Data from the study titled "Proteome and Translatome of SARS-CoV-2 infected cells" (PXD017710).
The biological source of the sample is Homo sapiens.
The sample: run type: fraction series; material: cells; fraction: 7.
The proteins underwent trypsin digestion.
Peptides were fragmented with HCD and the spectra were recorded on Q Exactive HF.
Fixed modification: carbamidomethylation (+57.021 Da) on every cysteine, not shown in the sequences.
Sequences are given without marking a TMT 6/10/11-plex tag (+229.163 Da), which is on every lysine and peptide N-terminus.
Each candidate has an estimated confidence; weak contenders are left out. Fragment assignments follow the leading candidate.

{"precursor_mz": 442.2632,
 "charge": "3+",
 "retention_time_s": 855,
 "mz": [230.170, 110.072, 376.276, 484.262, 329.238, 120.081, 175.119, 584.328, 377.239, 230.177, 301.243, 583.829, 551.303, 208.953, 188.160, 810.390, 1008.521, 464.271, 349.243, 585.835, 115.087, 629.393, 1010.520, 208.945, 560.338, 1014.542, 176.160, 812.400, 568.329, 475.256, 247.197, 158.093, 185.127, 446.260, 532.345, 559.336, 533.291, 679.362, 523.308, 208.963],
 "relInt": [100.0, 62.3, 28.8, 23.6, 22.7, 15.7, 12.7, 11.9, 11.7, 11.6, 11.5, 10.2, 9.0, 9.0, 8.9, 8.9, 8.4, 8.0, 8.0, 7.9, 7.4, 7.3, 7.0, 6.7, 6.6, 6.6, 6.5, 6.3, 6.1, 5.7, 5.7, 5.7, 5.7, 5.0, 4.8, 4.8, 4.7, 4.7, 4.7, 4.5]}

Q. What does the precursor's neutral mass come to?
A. 1323.768 Da; that is (m/z − 1.00728) times 3.

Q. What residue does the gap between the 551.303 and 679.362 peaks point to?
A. Difference 128.059, in line with glutamine (Q) (residue mass 128.059).

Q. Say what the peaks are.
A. 376.276 [y1+ +K]; 377.239 [b1+ +F]; 464.271 [b2+ +S]; 551.303 [b3+ +S]; 679.362 [b4+ +Q]; 475.256 [b6++ +NR]; 629.393 [y3-NH3+]; 446.260 [b2-H2O+]; 533.291 [b3-H2O+]; 349.243 [a1+]; 523.308 [a3+]; 120.081 [F immonium]; 230.170 [whole tag]

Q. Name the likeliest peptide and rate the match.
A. FSSQNRK, firm

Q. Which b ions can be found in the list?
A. b1, b2, b3, b4 and b6.

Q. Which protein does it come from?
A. Glucose-6-phosphate exchanger SLC37A1 (SLC37A1, P57057), residues 63 to 69.

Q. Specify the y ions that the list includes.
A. y1.

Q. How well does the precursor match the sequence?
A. The m/z calculates to 442.2628, so the error is +1.0 ppm.